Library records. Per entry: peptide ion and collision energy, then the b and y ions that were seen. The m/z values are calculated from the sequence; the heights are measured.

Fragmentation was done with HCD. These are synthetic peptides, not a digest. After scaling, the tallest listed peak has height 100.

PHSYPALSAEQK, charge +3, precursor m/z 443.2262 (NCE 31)
118.06 1 b2²⁺
138.09 3 y2²⁺
147.11 30 y1
235.12 40 b2
238.13 1 y4²⁺
243.11 3 b4²⁺
275.17 20 y2
281.65 12 y5²⁺
291.64 13 b5²⁺
322.15 15 b3
327.16 3 b6²⁺
338.19 9 y6²⁺
383.70 1 b7²⁺
404.21 19 y3
427.21 4 b8²⁺
475.25 19 y4
485.21 46 b4
562.28 100 y5
653.30 34 b6
675.37 25 y6
746.40 4 y7
766.39 6 b7
843.46 6 y8
853.42 1 b8

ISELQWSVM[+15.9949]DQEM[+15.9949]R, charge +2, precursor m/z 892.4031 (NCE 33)
175.12 38 y1
201.12 25 b2
322.15 16 y2
330.17 100 b3
443.25 27 b4
451.20 14 y3
571.31 10 b5
579.26 34 y4
607.25 4 y9²⁺
694.28 27 y5
757.39 15 b6
841.32 38 y6
940.39 28 y7
1027.42 87 y8
1213.50 83 y9
1341.56 22 y10
1454.64 6 y11

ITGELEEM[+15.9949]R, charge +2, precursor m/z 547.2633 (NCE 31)
175.12 55 y1
215.14 74 b2
272.16 19 b3
322.15 11 y2
347.17 6 y5²⁺
401.20 42 b4
411.69 5 y6²⁺
451.20 18 y3
490.72 15 y8²⁺
514.29 2 b5
580.24 29 y4
693.32 38 y5
822.37 18 y6
879.39 100 y7
919.41 1 b8
980.44 59 y8

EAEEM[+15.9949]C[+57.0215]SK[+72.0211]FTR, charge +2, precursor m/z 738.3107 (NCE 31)
175.12 60 y1
201.09 41 b2
276.17 100 y2
330.13 13 b3
423.24 72 y3
435.71 2 y6²⁺
600.73 1 b9²⁺
623.35 33 y4
710.38 67 y5

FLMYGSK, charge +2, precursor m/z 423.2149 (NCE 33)
147.11 52 y1
234.14 37 y2
261.16 22 b2
291.17 73 y3
454.23 72 y4
585.27 100 y5
698.35 34 y6

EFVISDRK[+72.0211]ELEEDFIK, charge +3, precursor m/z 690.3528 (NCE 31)
147.11 46 y1
260.20 14 y2
277.12 34 b2
326.17 4 y5²⁺
376.19 15 b3
407.27 13 y3
489.27 4 b4
522.29 3 y4
576.30 3 b5
645.34 4 b10²⁺
651.33 8 y5
689.86 29 y10²⁺
747.38 11 y11²⁺
774.38 2 b12²⁺
780.38 12 y6
790.89 100 y12²⁺
847.43 76 b7
847.44 76 y13²⁺
893.46 13 y7
896.97 40 y14²⁺
905.43 5 b14²⁺
970.50 3 y15²⁺
1022.50 6 y8
1047.55 1 b8
1222.62 2 y9
1289.67 1 b10
1547.76 4 b12

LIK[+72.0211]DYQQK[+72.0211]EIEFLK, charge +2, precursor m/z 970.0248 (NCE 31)
147.11 100 y1
227.18 86 b2
260.20 64 y2
407.27 73 y3
427.29 51 b3
536.31 76 y4
542.32 64 b4
553.81 8 y8²⁺
581.31 24 b8²⁺
649.39 72 y5
699.37 13 y10²⁺
702.37 2 b10²⁺
705.38 23 b5
778.43 69 y6
833.44 2 b6
856.94 5 y12²⁺
978.55 67 y7
1106.61 39 y8
1161.61 5 b8
1234.67 34 y9
1290.66 5 b9
1397.73 26 y10
1512.76 48 y11
1712.87 6 y12
1792.94 2 b13

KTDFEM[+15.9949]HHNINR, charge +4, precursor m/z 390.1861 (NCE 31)
173.09 4 b3²⁺
175.12 57 y1
201.63 4 y3²⁺
230.15 10 b2
258.65 15 y4²⁺
264.14 10 y6³⁺
289.16 100 y2
311.15 9 b5²⁺
313.15 19 y7³⁺
327.18 23 y5²⁺
345.18 48 b3
348.15 6 b8³⁺
356.17 17 y8³⁺
395.71 99 y6²⁺
402.25 66 y3
405.19 21 y9³⁺
443.53 27 y10³⁺
469.22 50 y7²⁺
477.21 17 y11³⁺
492.25 23 b4
516.29 43 y4
533.75 18 y8²⁺
578.75 2 b9²⁺
607.28 43 y9²⁺
621.29 12 b5
653.35 62 y5
664.79 15 y10²⁺
768.32 2 b6
790.41 18 y6
905.38 10 b7

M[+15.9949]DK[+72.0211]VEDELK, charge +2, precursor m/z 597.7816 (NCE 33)
147.11 54 y1
260.20 100 y2
263.07 8 b2
389.24 6 y3
463.19 24 b3
466.75 2 y7²⁺
504.27 34 y4
562.25 6 b4
633.31 32 y5
732.38 34 y6
806.32 1 b6
932.49 13 y7
1047.52 9 y8

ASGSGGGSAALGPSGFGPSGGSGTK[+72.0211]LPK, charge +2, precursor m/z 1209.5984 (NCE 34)
147.11 33 y1
244.17 100 y2
357.25 15 y3
360.15 23 b5
474.19 24 b7
632.26 19 b9
703.30 26 b10
1100.59 32 y11
1157.62 86 y12
1361.71 26 y14
1545.79 72 y16
1602.81 88 y17
1715.90 32 y18

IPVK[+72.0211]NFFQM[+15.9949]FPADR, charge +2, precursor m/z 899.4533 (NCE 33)
175.12 57 y1
211.14 53 b2
290.15 8 y2
310.21 14 b3
361.18 9 y3
458.24 100 y4
510.33 20 b4
605.30 31 y5
624.37 14 b5
744.85 4 y11²⁺
752.34 16 y6
771.44 8 b6
842.91 29 y13²⁺
880.40 24 y7
1027.47 40 y8
1046.57 4 b8
1174.54 29 y9
1288.58 63 y10
1488.69 39 y11
1587.76 15 y12
1684.82 5 y13